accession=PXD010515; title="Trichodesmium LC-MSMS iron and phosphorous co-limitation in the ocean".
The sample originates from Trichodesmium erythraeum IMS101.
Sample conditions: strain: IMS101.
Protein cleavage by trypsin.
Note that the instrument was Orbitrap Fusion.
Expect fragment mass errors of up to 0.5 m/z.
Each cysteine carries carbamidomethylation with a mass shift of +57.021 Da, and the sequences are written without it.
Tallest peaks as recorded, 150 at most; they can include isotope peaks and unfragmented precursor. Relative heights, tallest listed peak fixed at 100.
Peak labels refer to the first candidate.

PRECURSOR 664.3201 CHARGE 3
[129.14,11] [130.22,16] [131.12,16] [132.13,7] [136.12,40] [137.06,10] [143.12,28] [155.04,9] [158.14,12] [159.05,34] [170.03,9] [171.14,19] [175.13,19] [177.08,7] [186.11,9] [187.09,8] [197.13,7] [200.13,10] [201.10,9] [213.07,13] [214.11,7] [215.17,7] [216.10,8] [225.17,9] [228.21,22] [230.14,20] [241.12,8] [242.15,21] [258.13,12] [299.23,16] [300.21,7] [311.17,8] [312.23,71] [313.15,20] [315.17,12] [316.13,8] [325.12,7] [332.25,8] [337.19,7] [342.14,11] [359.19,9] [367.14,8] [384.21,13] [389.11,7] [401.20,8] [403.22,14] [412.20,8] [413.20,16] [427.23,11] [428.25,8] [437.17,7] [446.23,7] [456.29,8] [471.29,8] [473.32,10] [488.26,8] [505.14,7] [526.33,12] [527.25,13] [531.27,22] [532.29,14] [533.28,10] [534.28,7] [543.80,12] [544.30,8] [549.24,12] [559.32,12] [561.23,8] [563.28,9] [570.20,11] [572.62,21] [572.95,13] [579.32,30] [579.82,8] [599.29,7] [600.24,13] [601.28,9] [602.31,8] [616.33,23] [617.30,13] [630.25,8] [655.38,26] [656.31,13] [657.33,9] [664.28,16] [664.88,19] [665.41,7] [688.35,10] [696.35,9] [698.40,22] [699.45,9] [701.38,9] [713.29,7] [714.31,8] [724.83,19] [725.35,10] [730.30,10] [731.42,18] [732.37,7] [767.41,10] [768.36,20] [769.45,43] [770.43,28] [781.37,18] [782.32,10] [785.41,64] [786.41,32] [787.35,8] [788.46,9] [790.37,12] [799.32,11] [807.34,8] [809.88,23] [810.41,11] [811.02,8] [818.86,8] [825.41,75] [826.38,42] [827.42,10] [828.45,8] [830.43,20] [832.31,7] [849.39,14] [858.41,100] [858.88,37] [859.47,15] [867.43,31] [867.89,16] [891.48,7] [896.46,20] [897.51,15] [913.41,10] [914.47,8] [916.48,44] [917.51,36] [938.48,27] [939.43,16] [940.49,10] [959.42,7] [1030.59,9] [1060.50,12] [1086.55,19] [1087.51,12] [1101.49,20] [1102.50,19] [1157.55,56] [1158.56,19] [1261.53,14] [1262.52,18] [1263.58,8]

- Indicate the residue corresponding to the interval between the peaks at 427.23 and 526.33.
  Between the peaks lies a gap of 99.10, matching valine (V), for which the residue mass is 99.07.

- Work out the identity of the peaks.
  - 175.13: y1 +R
- 312.23: y2 +H
- 427.23: y3 +D
- 526.33: y4 +V
- 655.38: y5 +E
- 768.36: y6 +I
- 825.41: y7 +G
- 938.48: y8 +L
- 1101.49: y9 +Y
- 1261.53: y10 +C
- 867.43: y15++
- 258.13: b2 +WA
- 730.30: b7
- 527.25: b9++ +CY
- 807.34: y7-H2O
- 384.21: b4-H2O
- 599.29: b6-H2O
- 713.29: b7-NH3
- 230.14: a2
- 136.12: imm. Y
- 159.05: imm. W
- 656.31: y5 13C
- 826.38: y7 13C
- 939.43: y8 13C

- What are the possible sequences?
  - WASGTNLCYLGIEVDHR [0.99]

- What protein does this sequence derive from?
  N-acetyl-gamma-glutamyl-phosphate reductase (argC, Q110V5), residues 292 to 308.

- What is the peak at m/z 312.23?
  At m/z 312.23 the ion is y2, which denotes the last 2 residues (HR), charge 1+.

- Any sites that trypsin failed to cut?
  The peptide contains none.